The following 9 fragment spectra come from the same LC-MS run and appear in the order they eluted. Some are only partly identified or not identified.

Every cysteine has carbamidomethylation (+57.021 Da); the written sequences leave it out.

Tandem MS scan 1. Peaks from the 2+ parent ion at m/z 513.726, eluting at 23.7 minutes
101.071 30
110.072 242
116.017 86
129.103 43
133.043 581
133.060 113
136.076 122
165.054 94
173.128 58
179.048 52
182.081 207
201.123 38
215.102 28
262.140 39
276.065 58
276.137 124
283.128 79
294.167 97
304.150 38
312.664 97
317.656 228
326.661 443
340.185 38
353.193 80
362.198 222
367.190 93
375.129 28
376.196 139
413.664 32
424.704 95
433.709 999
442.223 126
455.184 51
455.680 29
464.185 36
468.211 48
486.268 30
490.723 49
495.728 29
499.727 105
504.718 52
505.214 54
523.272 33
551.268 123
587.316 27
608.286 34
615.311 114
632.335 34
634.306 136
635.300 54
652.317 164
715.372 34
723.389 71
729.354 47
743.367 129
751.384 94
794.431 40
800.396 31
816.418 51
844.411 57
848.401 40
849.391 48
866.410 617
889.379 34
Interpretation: CDVGLRFC (probable, 85%); alternatively anything else (outside chance, 15%)
Termini: one end was not made by the enzyme
Annotation:
101.071 30 n/a
110.072 242 n/a
116.017 86 n/a
129.103 43 n/a
133.043 581 a1
133.060 113 n/a
136.076 122 n/a
165.054 94 n/a
173.128 58 n/a
179.048 52 y1
182.081 207 n/a
201.123 38 n/a
215.102 28 int. DV
262.140 39 n/a
276.065 58 b2
276.137 124 n/a
283.128 79 n/a
294.167 97 n/a
304.150 38 n/a
312.664 97 n/a
317.656 228 n/a
326.661 443 y5^2
340.185 38 n/a
353.193 80 n/a
362.198 222 n/a
367.190 93 n/a
375.129 28 b3
376.196 139 y6^2
413.664 32 n/a
424.704 95 b7^2
433.709 999 y7^2
442.223 126 n/a
455.184 51 n/a
455.680 29 n/a
464.185 36 n/a
468.211 48 n/a
486.268 30 n/a
490.723 49 n/a
495.728 29 n/a
499.727 105 n/a
504.718 52 precursor-18^2
505.214 54 precursor-17^2
523.272 33 n/a
551.268 123 n/a
587.316 27 n/a
608.286 34 n/a
615.311 114 n/a
632.335 34 n/a
634.306 136 n/a
635.300 54 n/a
652.317 164 y5
715.372 34 n/a
723.389 71 n/a
729.354 47 n/a
743.367 129 n/a
751.384 94 y6
794.431 40 n/a
800.396 31 n/a
816.418 51 n/a
844.411 57 n/a
848.401 40 b7
849.391 48 y7-17
866.410 617 y7
889.379 34 n/a

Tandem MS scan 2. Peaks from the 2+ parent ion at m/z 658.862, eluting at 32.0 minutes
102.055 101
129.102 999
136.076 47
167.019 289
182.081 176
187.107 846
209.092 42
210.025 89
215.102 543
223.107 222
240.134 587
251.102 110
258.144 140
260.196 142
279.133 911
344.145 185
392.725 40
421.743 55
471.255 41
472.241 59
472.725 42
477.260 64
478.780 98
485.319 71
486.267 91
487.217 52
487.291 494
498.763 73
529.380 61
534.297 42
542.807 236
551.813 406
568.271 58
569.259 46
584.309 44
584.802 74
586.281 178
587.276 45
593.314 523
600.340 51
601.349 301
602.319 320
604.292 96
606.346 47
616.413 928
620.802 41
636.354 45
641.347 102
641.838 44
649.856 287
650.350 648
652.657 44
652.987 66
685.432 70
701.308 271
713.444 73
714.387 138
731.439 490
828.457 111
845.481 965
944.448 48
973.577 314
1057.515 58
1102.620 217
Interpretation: DVEKNN(+0.98)SRIKL (secure, 99%)
Annotation:
102.055 101 imm. E
129.102 999 n/a
136.076 47 n/a
167.019 289 n/a
182.081 176 n/a
187.107 846 a2
209.092 42 n/a
210.025 89 n/a
215.102 543 b2
223.107 222 n/a
240.134 587 int. EK-18
251.102 110 n/a
258.144 140 int. EK
260.196 142 y2
279.133 911 n/a
344.145 185 b3
392.725 40 n/a
421.743 55 n/a
471.255 41 int. VEKN
472.241 59 b4
472.725 42 b8^2
477.260 64 n/a
478.780 98 y8-17^2
485.319 71 int. SRIK
486.267 91 n/a
487.217 52 int. EKNN(+0.98)
487.291 494 y8^2
498.763 73 n/a
529.380 61 y4
534.297 42 n/a
542.807 236 y9-18^2
551.813 406 y9^2
568.271 58 b5-18
569.259 46 b5-17
584.309 44 b10-18^2
584.802 74 b10-17^2
586.281 178 b5
587.276 45 n/a
593.314 523 b10^2
600.340 51 n/a
601.349 301 y10^2
602.319 320 n/a
604.292 96 n/a
606.346 47 n/a
616.413 928 y5
620.802 41 n/a
636.354 45 n/a
641.347 102 n/a
641.838 44 n/a
649.856 287 precursor-18^2
650.350 648 precursor-17^2
652.657 44 n/a
652.987 66 n/a
685.432 70 n/a
701.308 271 b6
713.444 73 n/a
714.387 138 n/a
731.439 490 y6
828.457 111 y7-17
845.481 965 y7
944.448 48 b8
973.577 314 y8
1057.515 58 b9
1102.620 217 y9

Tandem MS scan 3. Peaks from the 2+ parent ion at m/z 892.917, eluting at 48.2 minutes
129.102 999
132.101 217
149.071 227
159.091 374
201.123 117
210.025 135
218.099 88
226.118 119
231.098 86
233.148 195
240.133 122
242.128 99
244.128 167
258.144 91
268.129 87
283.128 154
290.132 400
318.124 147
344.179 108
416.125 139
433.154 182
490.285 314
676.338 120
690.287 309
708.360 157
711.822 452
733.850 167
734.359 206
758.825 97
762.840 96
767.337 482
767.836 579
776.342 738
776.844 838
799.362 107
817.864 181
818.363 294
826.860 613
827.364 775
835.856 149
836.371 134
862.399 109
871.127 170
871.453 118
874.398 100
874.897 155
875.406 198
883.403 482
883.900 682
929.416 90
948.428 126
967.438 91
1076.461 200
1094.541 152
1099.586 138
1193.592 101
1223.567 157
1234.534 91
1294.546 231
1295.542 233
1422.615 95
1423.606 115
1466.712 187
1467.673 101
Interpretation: WMDKEKEESMKETL picked at isotope +1 (secure, 99%)
Annotation:
129.102 999 n/a
132.101 217 y1
149.071 227 n/a
159.091 374 imm. W
201.123 117 n/a
210.025 135 n/a
218.099 88 n/a
226.118 119 n/a
231.098 86 int. ET
233.148 195 y2
240.133 122 int. KE-18
242.128 99 n/a
244.128 167 int. DK
258.144 91 int. KE
268.129 87 n/a
283.128 154 n/a
290.132 400 a2
318.124 147 b2
344.179 108 y3-18
416.125 139 n/a
433.154 182 b3
490.285 314 y4
676.338 120 y11^2
690.287 309 b5
708.360 157 y6
711.822 452 b11^2
733.850 167 y12^2
734.359 206 n/a
758.825 97 n/a
762.840 96 n/a
767.337 482 b12-18^2
767.836 579 b12-17^2
776.342 738 b12^2
776.844 838 b12^2 isotope
799.362 107 y13^2
817.864 181 b13-18^2
818.363 294 b13-17^2
826.860 613 b13^2
827.364 775 b13^2 isotope
835.856 149 n/a
836.371 134 n/a
862.399 109 n/a
871.127 170 n/a
871.453 118 n/a
874.398 100 n/a
874.897 155 n/a
875.406 198 n/a
883.403 482 precursor-18^2
883.900 682 precursor-17^2
929.416 90 b7-18
948.428 126 y8-18
967.438 91 n/a
1076.461 200 b8
1094.541 152 y9
1099.586 138 n/a
1193.592 101 n/a
1223.567 157 y10
1234.534 91 n/a
1294.546 231 b10
1295.542 233 b10 isotope
1422.615 95 b11
1423.606 115 n/a
1466.712 187 y12
1467.673 101 n/a

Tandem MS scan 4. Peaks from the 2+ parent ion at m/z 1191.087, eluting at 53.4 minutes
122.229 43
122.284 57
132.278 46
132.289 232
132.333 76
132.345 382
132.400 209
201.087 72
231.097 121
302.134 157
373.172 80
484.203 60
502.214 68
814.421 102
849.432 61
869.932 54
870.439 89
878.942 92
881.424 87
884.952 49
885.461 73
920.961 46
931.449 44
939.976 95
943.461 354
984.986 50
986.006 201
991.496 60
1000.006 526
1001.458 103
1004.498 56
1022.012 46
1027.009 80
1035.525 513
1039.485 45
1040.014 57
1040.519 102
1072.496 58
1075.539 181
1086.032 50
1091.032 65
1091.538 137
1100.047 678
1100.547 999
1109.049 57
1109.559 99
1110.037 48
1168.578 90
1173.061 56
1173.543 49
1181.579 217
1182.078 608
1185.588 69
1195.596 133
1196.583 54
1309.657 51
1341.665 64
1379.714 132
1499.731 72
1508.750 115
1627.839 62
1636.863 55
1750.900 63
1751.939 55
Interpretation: TEAAEQNKEAIRSAKEEIAEY picked at isotope +1 (secure, 99%)
Annotation:
122.229 43 n/a
122.284 57 n/a
132.278 46 n/a
132.289 232 n/a
132.333 76 n/a
132.345 382 n/a
132.400 209 n/a
201.087 72 int. EA
231.097 121 b2
302.134 157 b3
373.172 80 b4
484.203 60 b5-18
502.214 68 b5
814.421 102 b15^2
849.432 61 n/a
869.932 54 b16-18^2
870.439 89 b16-17^2
878.942 92 b16^2
881.424 87 y7
884.952 49 n/a
885.461 73 n/a
920.961 46 n/a
931.449 44 n/a
939.976 95 y16^2
943.461 354 b17^2
984.986 50 n/a
986.006 201 n/a
991.496 60 b18-17^2
1000.006 526 b18^2
1001.458 103 b9
1004.498 56 y17^2
1022.012 46 n/a
1027.009 80 b19-17^2
1035.525 513 b19^2
1039.485 45 y9
1040.014 57 y18^2
1040.519 102 y18^2 isotope
1072.496 58 b10
1075.539 181 y19^2
1086.032 50 n/a
1091.032 65 b20-18^2
1091.538 137 b20-17^2
1100.047 678 b20^2
1100.547 999 b20^2 isotope
1109.049 57 n/a
1109.559 99 n/a
1110.037 48 n/a
1168.578 90 n/a
1173.061 56 n/a
1173.543 49 n/a
1181.579 217 precursor-18^2
1182.078 608 precursor-17^2
1185.588 69 b11
1195.596 133 y10
1196.583 54 n/a
1309.657 51 n/a
1341.665 64 b12
1379.714 132 y12
1499.731 72 b14
1508.750 115 y13
1627.839 62 b15
1636.863 55 y14
1750.900 63 y15
1751.939 55 n/a

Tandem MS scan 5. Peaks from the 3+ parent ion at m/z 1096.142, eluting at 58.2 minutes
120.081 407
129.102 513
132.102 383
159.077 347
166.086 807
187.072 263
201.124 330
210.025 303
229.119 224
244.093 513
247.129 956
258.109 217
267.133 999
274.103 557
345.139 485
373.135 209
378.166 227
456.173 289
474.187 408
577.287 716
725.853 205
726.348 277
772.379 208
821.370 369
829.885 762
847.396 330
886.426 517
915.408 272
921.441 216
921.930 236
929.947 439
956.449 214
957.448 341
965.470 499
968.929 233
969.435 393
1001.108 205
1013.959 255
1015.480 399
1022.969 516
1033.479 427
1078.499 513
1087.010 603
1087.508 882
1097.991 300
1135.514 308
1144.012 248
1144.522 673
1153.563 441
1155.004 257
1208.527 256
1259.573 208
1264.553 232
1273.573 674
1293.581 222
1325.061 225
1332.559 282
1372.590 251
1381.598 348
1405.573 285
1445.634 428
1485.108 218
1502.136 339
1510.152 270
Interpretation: KTAMSTPHVAEPAENEQDEQDENGAEASADL picked at isotope +2 (uncertain, 50%); alternatively KTAMSTPHVAEPAENEQDEQDEN(+0.98)GAEASADL picked at isotope +1 (outside chance, 35%); alternatively anything else (outside chance, 15%)
Annotation (best match):
120.081 407 n/a
129.102 513 n/a
132.102 383 y1
159.077 347 n/a
166.086 807 n/a
187.072 263 n/a
201.124 330 n/a
210.025 303 n/a
229.119 224 y2-18
244.093 513 n/a
247.129 956 y2
258.109 217 n/a
267.133 999 n/a
274.103 557 n/a
345.139 485 n/a
373.135 209 n/a
378.166 227 n/a
456.173 289 n/a
474.187 408 n/a
577.287 716 b11^2
725.853 205 b14^2
726.348 277 b14^2 isotope
772.379 208 n/a
821.370 369 n/a
829.885 762 n/a
847.396 330 n/a
886.426 517 n/a
915.408 272 n/a
921.441 216 n/a
921.930 236 n/a
929.947 439 n/a
956.449 214 n/a
957.448 341 n/a
965.470 499 n/a
968.929 233 b18^2
969.435 393 b18^2 isotope
1001.108 205 n/a
1013.959 255 n/a
1015.480 399 n/a
1022.969 516 n/a
1033.479 427 n/a
1078.499 513 n/a
1087.010 603 n/a
1087.508 882 n/a
1097.991 300 n/a
1135.514 308 n/a
1144.012 248 n/a
1144.522 673 n/a
1153.563 441 b11
1155.004 257 b21^2
1208.527 256 n/a
1259.573 208 n/a
1264.553 232 n/a
1273.573 674 n/a
1293.581 222 n/a
1325.061 225 n/a
1332.559 282 n/a
1372.590 251 n/a
1381.598 348 n/a
1405.573 285 n/a
1445.634 428 n/a
1485.108 218 n/a
1502.136 339 n/a
1510.152 270 n/a

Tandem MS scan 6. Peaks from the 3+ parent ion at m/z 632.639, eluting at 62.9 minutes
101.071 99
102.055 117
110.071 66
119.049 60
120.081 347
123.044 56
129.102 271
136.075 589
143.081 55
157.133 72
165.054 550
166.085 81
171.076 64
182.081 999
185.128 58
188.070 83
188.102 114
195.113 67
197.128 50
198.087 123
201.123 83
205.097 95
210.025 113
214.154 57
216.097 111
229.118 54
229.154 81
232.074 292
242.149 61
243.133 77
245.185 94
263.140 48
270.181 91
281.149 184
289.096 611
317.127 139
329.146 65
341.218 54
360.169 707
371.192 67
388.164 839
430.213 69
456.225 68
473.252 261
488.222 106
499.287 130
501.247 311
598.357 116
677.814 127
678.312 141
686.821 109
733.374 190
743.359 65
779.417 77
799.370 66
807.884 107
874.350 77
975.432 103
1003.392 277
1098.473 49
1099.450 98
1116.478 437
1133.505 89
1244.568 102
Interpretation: NTEDREEEIKQIEVY picked at isotope +1 (secure, 99%)
Annotation:
101.071 99 imm. Q
102.055 117 imm. E
110.071 66 n/a
119.049 60 n/a
120.081 347 n/a
123.044 56 n/a
129.102 271 n/a
136.075 589 imm. Y
143.081 55 n/a
157.133 72 n/a
165.054 550 n/a
166.085 81 n/a
171.076 64 n/a
182.081 999 y1
185.128 58 n/a
188.070 83 n/a
188.102 114 a2
195.113 67 n/a
197.128 50 n/a
198.087 123 b2-18
201.123 83 n/a
205.097 95 n/a
210.025 113 n/a
214.154 57 n/a
216.097 111 b2
229.118 54 n/a
229.154 81 n/a
232.074 292 n/a
242.149 61 n/a
243.133 77 n/a
245.185 94 n/a
263.140 48 y2-18
270.181 91 n/a
281.149 184 y2
289.096 611 n/a
317.127 139 n/a
329.146 65 n/a
341.218 54 n/a
360.169 707 n/a
371.192 67 int. QIE
388.164 839 n/a
430.213 69 n/a
456.225 68 n/a
473.252 261 n/a
488.222 106 n/a
499.287 130 int. EIKQ
501.247 311 n/a
598.357 116 n/a
677.814 127 b11-18^2
678.312 141 b11-17^2
686.821 109 b11^2
733.374 190 n/a
743.359 65 b12^2
779.417 77 n/a
799.370 66 b13-17^2
807.884 107 b13^2
874.350 77 b7
975.432 103 n/a
1003.392 277 b8
1098.473 49 b9-18
1099.450 98 b9-17
1116.478 437 b9
1133.505 89 n/a
1244.568 102 b10

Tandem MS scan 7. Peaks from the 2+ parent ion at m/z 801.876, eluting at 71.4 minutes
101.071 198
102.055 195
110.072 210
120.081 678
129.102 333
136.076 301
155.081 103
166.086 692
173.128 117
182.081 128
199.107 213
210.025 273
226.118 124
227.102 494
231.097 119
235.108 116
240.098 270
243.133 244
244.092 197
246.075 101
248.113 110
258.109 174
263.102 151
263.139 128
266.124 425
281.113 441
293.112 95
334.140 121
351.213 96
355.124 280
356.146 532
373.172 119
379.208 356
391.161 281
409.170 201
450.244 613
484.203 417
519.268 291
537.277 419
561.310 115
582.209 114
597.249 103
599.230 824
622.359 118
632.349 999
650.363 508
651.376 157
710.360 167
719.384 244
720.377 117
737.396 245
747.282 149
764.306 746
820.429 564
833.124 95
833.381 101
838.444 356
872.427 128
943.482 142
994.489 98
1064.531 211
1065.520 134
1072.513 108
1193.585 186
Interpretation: GAHLASISTPEEQDF picked at isotope +1 (secure, 99%)
Annotation:
101.071 198 a2
102.055 195 imm. E
110.072 210 imm. H
120.081 678 imm. F
129.102 333 n/a
136.076 301 n/a
155.081 103 n/a
166.086 692 y1
173.128 117 n/a
182.081 128 n/a
199.107 213 int. TP
210.025 273 n/a
226.118 124 n/a
227.102 494 int. PE
231.097 119 n/a
235.108 116 n/a
240.098 270 int. EQ-18
243.133 244 n/a
244.092 197 int. QD
246.075 101 n/a
248.113 110 b3-18
258.109 174 int. EQ
263.102 151 y2-18
263.139 128 n/a
266.124 425 b3
281.113 441 y2
293.112 95 n/a
334.140 121 n/a
351.213 96 a4
355.124 280 n/a
356.146 532 int. PEE
373.172 119 n/a
379.208 356 b4
391.161 281 y3-18
409.170 201 y3
450.244 613 b5
484.203 417 int. PEEQ
519.268 291 b6-18
537.277 419 b6
561.310 115 n/a
582.209 114 n/a
597.249 103 n/a
599.230 824 int. PEEQD
622.359 118 n/a
632.349 999 b7-18
650.363 508 b7
651.376 157 n/a
710.360 167 n/a
719.384 244 b8-18
720.377 117 n/a
737.396 245 b8
747.282 149 y6-17
764.306 746 y6
820.429 564 b9-18
833.124 95 n/a
833.381 101 n/a
838.444 356 b9
872.427 128 n/a
943.482 142 n/a
994.489 98 n/a
1064.531 211 b11
1065.520 134 n/a
1072.513 108 n/a
1193.585 186 b12

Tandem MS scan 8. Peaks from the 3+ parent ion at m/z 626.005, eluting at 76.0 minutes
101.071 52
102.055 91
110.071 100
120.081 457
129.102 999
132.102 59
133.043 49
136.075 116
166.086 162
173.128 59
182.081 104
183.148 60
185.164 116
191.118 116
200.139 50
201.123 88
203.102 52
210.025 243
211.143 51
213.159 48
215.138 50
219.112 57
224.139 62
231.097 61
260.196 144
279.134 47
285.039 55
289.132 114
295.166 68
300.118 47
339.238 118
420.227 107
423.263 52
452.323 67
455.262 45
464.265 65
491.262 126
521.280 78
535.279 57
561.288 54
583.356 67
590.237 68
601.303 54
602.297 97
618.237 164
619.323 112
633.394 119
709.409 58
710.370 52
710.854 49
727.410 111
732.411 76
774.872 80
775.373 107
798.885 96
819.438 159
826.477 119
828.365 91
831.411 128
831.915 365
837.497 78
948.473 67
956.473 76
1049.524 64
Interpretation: KVNQIGSVTESLQACKL picked at isotope +1 (favoured, 65%); alternatively KVNQIGSVTESIQACKL picked at isotope +1 (outside chance, 30%)
Annotation (best match):
101.071 52 imm. Q
102.055 91 imm. E
110.071 100 n/a
120.081 457 n/a
129.102 999 n/a
132.102 59 y1
133.043 49 imm. C(cam)
136.075 116 n/a
166.086 162 n/a
173.128 59 n/a
182.081 104 n/a
183.148 60 n/a
185.164 116 n/a
191.118 116 n/a
200.139 50 n/a
201.123 88 n/a
203.102 52 n/a
210.025 243 n/a
211.143 51 b2-17
213.159 48 n/a
215.138 50 n/a
219.112 57 n/a
224.139 62 n/a
231.097 61 n/a
260.196 144 y2
279.134 47 n/a
285.039 55 n/a
289.132 114 n/a
295.166 68 n/a
300.118 47 n/a
339.238 118 n/a
420.227 107 y3
423.263 52 n/a
452.323 67 n/a
455.262 45 b9-18^2
464.265 65 b9^2
491.262 126 y4
521.280 78 n/a
535.279 57 n/a
561.288 54 n/a
583.356 67 b5
590.237 68 n/a
601.303 54 n/a
602.297 97 y5-17
618.237 164 n/a
619.323 112 y5
633.394 119 n/a
709.409 58 n/a
710.370 52 n/a
710.854 49 n/a
727.410 111 b7
732.411 76 y6
774.872 80 n/a
775.373 107 n/a
798.885 96 n/a
819.438 159 y7
826.477 119 b8
828.365 91 n/a
831.411 128 n/a
831.915 365 n/a
837.497 78 n/a
948.473 67 y8
956.473 76 n/a
1049.524 64 y9

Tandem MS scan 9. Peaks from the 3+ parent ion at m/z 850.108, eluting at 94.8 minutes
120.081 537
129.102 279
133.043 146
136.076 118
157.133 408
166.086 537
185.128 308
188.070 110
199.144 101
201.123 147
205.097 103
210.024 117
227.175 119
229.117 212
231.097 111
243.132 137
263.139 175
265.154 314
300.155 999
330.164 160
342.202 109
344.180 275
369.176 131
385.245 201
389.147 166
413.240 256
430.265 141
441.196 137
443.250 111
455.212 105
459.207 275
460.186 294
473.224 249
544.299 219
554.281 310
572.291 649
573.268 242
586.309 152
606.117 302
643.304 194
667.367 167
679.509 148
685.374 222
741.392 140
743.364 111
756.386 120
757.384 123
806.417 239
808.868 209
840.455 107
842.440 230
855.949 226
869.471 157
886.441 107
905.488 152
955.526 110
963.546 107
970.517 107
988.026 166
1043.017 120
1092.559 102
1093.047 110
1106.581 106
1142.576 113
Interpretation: ALDLCPSDTNKILTGGADKNVVVF picked at isotope +1 (probable, 90%)
Annotation:
120.081 537 imm. F
129.102 279 n/a
133.043 146 imm. C(cam)
136.076 118 n/a
157.133 408 a2
166.086 537 y1
185.128 308 b2
188.070 110 n/a
199.144 101 n/a
201.123 147 n/a
205.097 103 n/a
210.024 117 n/a
227.175 119 n/a
229.117 212 n/a
231.097 111 n/a
243.132 137 n/a
263.139 175 n/a
265.154 314 y2
300.155 999 b3
330.164 160 n/a
342.202 109 int. LDL
344.180 275 n/a
369.176 131 n/a
385.245 201 a4
389.147 166 int. DLC
413.240 256 b4
430.265 141 n/a
441.196 137 n/a
443.250 111 n/a
455.212 105 n/a
459.207 275 n/a
460.186 294 n/a
473.224 249 n/a
544.299 219 n/a
554.281 310 n/a
572.291 649 n/a
573.268 242 b5
586.309 152 n/a
606.117 302 n/a
643.304 194 int. PSDTNK
667.367 167 n/a
679.509 148 n/a
685.374 222 n/a
741.392 140 n/a
743.364 111 n/a
756.386 120 n/a
757.384 123 n/a
806.417 239 n/a
808.868 209 n/a
840.455 107 n/a
842.440 230 n/a
855.949 226 n/a
869.471 157 n/a
886.441 107 n/a
905.488 152 n/a
955.526 110 n/a
963.546 107 n/a
970.517 107 n/a
988.026 166 y19^2
1043.017 120 b20^2
1092.559 102 b21^2
1093.047 110 n/a
1106.581 106 y11
1142.576 113 n/a

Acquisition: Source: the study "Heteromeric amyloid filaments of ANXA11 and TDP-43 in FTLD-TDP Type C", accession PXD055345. Organism(s): Homo sapiens. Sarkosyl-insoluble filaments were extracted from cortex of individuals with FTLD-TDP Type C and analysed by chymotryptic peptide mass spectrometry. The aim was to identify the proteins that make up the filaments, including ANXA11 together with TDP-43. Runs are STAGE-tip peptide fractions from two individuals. Sample conditions: material: prefrontal cortex, sarkosyl-insoluble filament extract; clinical group: FTLD-TDP type C; extract: sarkosyl-insoluble, chymotrypsin digest; fraction: 1. The protein sample was treated with chymotrypsin for digestion. Instrument and fragmentation method: Q Exactive Plus, HCD.